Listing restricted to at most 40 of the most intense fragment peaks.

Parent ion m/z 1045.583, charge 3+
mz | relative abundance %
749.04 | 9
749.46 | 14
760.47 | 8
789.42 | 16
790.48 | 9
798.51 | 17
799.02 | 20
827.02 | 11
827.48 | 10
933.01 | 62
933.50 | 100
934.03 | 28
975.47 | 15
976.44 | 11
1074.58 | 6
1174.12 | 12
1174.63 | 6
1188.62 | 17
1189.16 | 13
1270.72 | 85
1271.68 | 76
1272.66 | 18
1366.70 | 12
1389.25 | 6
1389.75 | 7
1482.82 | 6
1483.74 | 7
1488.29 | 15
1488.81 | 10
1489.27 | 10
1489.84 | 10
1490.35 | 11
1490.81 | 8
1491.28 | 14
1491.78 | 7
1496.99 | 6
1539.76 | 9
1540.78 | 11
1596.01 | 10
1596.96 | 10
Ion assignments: {"y7": 789.42, "y9": 975.47, "y10": 1074.58, "y12": 1270.72, "y14": 1482.82, "y15": 1539.76, "y22^2": 1188.62, "y26^2": 1366.70, "b5": 760.47, "b11": 1496.99, "b11^2": 749.04, "b12": 1596.01, "b12^2": 798.51, "b13^2": 827.02, "b15^2": 933.50, "b20^2": 1174.12, "b24^2": 1389.25, "y7 isotope": 790.48, "y9 isotope": 976.44, "y12 isotope": 1271.68, "y14 isotope": 1483.74, "y15 isotope": 1540.78, "b12 isotope": 1596.96}
Top hit: (tmtpro)-VLAGDRLPWLAVGPDPVVGEPAFDLAR
Conf.: strong
Elemental formula: C139[13C]7H229N35[15N]2O39

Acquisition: The biological material was derived from Streptomyces formicae. Experimental condition: material: whole-cell biomass; medium: SFM agar; time: 5 days growth. Digest: trypsin. How were the spectra acquired? On Orbitrap Eclipse, using CID. Expect fragment mass errors of up to 0.5 m/z.